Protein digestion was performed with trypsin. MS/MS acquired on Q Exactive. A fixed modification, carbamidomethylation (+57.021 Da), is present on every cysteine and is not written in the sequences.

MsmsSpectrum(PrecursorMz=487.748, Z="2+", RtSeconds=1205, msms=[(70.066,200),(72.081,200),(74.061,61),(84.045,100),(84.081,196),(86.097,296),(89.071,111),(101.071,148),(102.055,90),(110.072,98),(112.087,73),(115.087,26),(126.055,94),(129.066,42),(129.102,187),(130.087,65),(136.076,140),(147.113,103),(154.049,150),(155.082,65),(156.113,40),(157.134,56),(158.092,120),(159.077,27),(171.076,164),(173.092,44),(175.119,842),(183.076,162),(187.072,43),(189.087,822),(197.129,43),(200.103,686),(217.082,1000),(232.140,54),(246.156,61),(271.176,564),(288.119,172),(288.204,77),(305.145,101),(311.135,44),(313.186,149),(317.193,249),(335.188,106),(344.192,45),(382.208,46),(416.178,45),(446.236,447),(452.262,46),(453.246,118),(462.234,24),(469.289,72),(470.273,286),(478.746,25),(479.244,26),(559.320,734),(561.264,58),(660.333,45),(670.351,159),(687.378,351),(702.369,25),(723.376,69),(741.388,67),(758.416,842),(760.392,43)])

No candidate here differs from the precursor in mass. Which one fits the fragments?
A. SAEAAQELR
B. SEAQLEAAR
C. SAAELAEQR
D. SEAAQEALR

Answer: B (SEAQLEAAR).

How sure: 99%
Ion assignments: 84.045 imm E-H2O, 86.097 imm L/I, 101.071 imm Q, 102.055 imm E, 112.087 imm R-NH3, 158.092 y1-NH3, 175.119 y1, 189.087 a2, 200.103 internal-AQ, 217.082 b2, 246.156 y2, 288.119 b3, 313.186 internal-AQL, 317.193 y3, 335.188 y6-H2O++, 344.192 y6++, 416.178 b4, 446.236 y4, 478.746 p-H2O++, 479.244 p-H2O++ 13C, 559.320 y5, 670.351 y6-NH3, 687.378 y6, 741.388 y7-NH3, 758.416 y7